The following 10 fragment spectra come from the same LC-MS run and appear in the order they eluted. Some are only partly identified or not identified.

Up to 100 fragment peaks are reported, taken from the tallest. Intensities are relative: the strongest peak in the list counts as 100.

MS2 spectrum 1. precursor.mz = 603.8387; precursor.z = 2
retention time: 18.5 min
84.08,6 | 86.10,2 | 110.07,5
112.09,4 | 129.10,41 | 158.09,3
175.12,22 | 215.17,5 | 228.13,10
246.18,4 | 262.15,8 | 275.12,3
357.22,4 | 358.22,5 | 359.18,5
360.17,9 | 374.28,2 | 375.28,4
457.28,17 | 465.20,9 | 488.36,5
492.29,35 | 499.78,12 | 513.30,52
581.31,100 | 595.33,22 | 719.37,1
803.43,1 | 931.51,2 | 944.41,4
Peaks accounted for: none made
Plausible peptides: unassigned

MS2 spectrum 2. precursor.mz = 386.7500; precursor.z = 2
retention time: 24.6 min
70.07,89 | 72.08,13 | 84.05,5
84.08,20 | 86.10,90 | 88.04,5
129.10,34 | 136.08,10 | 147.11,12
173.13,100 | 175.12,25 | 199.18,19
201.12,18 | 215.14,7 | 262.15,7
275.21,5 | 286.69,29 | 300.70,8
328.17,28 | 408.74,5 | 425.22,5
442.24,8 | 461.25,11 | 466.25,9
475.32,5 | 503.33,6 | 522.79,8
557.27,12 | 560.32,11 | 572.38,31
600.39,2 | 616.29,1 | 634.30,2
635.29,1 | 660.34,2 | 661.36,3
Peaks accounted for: y_1 147.11 | y_2 275.21 | y_4 475.32 | y_5 572.38 | y_5^2+ 286.69 | b_2 201.12 | y_1-H2O 129.10 | a_2 173.13 | Imm-P 70.07 | Imm-K-NH3 84.08 | Imm-L/I 86.10
Plausible peptides:
* SLPSLKK (0.35)

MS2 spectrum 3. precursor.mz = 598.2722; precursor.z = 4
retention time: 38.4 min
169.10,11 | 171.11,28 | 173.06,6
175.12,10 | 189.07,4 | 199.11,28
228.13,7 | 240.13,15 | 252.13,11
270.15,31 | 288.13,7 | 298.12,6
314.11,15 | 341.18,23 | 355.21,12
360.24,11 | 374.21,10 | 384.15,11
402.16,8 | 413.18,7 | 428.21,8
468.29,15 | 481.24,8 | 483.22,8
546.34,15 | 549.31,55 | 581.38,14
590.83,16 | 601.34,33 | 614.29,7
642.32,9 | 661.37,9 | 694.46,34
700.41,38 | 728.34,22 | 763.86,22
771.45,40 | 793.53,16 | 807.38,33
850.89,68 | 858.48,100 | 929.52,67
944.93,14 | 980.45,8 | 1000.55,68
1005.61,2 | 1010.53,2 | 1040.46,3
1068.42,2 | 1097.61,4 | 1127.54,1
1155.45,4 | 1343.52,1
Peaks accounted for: none made
Plausible peptides: no reliable match
A peptide near this m/z would explain some peaks: GDQTVLILHAK, charge 2, m/z 597.85; its peaks: b_2 173.06 | y_3 355.21 | b_4 402.16 | y_4 468.29 | y_5 581.38 | y_6 694.46 | y_7 793.53

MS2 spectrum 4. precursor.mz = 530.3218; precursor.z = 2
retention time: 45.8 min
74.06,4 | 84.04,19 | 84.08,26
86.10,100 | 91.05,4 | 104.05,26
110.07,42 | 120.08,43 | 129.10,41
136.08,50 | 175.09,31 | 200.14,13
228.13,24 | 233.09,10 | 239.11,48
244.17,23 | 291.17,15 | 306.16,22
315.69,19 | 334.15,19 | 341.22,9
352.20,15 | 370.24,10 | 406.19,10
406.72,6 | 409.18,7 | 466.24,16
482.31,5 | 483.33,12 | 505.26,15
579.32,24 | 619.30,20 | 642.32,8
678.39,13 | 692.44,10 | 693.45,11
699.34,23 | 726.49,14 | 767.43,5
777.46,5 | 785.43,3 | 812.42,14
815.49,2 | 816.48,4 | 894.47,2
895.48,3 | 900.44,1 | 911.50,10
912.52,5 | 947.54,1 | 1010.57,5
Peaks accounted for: none made
Plausible peptides: no peptide assigned

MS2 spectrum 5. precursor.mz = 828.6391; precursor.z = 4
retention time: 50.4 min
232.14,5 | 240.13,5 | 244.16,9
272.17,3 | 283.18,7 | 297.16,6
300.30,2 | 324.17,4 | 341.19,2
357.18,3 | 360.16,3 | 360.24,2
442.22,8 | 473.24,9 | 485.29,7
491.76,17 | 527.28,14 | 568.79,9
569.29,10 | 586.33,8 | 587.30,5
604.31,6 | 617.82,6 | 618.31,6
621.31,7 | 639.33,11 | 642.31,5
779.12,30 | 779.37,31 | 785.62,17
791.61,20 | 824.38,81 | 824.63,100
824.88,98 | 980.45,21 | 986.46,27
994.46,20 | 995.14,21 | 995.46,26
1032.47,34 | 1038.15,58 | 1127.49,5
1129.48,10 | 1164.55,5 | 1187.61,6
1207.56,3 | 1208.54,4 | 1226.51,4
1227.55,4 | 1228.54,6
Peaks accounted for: none made
Plausible peptides: unassigned

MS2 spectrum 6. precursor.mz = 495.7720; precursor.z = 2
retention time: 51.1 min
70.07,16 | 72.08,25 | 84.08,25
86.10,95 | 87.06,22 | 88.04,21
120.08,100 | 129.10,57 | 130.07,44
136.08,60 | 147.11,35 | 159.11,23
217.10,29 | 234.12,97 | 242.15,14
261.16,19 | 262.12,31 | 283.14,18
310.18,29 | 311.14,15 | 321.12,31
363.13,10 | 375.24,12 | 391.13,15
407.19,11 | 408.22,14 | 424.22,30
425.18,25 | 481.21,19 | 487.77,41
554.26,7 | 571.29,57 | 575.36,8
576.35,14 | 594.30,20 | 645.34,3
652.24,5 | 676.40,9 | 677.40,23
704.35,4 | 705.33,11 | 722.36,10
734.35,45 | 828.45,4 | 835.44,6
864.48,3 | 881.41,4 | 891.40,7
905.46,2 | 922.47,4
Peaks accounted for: none made
Plausible peptides: unknown

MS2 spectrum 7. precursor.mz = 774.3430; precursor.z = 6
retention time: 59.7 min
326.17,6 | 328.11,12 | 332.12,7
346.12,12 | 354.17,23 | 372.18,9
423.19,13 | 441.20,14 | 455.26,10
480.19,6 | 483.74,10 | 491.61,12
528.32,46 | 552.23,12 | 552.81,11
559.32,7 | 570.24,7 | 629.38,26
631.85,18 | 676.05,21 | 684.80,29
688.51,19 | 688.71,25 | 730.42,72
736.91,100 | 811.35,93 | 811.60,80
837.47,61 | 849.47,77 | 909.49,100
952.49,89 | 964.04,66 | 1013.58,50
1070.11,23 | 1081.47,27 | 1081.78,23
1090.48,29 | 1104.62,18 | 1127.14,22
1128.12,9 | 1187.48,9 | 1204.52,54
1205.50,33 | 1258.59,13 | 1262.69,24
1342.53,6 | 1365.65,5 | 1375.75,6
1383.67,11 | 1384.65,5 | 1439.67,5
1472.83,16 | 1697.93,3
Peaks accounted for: none made
Plausible peptides: no peptide assigned
A peptide near this m/z would explain some peaks: EIESEEQNLVTKGPAPLGTFQVTTPQRK, charge 4, m/z 775.16; its peaks: y_4 528.32 | y_6 730.42 | y_9 1104.62 | y_11 1262.69 | y_13 1472.83 | y_16 1697.93

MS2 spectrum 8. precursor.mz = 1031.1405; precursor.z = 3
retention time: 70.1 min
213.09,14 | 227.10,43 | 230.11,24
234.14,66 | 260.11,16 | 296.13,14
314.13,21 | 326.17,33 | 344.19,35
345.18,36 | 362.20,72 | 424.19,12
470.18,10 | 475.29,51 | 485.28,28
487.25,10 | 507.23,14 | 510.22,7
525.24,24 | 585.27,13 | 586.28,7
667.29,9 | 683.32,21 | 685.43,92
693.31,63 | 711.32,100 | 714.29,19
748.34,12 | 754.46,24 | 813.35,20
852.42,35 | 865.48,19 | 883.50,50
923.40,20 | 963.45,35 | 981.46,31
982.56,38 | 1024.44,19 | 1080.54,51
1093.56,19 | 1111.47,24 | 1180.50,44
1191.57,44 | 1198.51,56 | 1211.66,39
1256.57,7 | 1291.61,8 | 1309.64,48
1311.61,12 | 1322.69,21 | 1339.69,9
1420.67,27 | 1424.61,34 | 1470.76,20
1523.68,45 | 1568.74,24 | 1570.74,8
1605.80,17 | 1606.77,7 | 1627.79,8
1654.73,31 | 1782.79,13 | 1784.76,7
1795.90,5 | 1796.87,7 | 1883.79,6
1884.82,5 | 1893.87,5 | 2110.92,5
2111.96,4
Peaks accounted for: none made
Plausible peptides: unknown

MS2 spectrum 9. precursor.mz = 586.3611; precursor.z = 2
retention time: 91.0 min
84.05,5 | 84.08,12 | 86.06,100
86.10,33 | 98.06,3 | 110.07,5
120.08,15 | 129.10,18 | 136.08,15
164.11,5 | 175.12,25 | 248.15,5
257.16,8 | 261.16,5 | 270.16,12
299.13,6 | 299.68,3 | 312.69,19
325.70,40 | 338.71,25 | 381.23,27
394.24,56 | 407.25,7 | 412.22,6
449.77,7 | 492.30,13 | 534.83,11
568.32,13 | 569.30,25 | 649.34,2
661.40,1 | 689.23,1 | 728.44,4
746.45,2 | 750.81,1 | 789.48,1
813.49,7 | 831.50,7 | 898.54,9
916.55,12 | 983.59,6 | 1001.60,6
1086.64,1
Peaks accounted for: none made
Plausible peptides: no peptide assigned

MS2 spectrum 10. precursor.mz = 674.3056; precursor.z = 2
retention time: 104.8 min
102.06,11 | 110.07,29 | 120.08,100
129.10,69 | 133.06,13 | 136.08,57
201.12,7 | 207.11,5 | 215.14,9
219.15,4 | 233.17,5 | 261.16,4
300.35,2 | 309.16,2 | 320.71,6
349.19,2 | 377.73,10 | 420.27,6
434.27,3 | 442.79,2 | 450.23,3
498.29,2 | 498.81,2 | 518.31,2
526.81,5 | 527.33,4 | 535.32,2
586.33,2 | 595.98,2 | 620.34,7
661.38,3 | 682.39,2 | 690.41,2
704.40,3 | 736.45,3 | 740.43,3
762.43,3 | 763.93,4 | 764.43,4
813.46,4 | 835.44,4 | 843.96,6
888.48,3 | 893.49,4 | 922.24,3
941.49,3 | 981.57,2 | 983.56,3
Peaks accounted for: none made
Plausible peptides: not identified

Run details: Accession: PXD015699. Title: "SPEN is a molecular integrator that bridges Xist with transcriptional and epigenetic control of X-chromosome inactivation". The sample originates from Mus musculus. Recorded for this sample: material: nuclear extract; extract: GFP-trap immunoprecipitate. Digestion enzyme: trypsin. For these measurements the instrument was Q Exactive HF-X and fragmentation was done by HCD.